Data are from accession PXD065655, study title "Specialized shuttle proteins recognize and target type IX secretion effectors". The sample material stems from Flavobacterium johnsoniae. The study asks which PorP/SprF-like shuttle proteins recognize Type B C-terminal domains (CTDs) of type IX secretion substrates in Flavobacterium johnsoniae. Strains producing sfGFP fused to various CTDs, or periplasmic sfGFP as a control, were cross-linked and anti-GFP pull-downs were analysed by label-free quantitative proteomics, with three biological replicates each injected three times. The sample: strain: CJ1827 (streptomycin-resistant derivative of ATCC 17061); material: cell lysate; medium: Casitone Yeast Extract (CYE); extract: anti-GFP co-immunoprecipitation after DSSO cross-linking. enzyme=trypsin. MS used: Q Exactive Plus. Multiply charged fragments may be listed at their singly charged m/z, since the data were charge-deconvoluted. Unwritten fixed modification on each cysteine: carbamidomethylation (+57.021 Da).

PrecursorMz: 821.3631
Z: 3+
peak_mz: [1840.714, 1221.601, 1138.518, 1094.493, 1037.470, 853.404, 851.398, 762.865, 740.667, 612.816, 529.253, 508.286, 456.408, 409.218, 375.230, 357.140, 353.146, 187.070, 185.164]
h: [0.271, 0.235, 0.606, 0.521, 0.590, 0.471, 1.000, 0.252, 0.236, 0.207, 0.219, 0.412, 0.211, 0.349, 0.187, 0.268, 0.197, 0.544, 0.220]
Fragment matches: 409.218 y3, 508.286 y4, 851.398 y7, 1037.470 y8, 1138.518 y9, 187.070 b2, 357.140 internal GPSD
Rank 1: GEISESTGPSDTYTWNNDVFSR [0.90]
Calculated mass: 2461.0670 Da
Mass error: +0.2 ppm
Share of listed intensity explained: 54%
Bonds covered: 6 of 21
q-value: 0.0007
Taxon: Flavobacterium johnsoniae
Precursor neutral mass: 2461.067 Da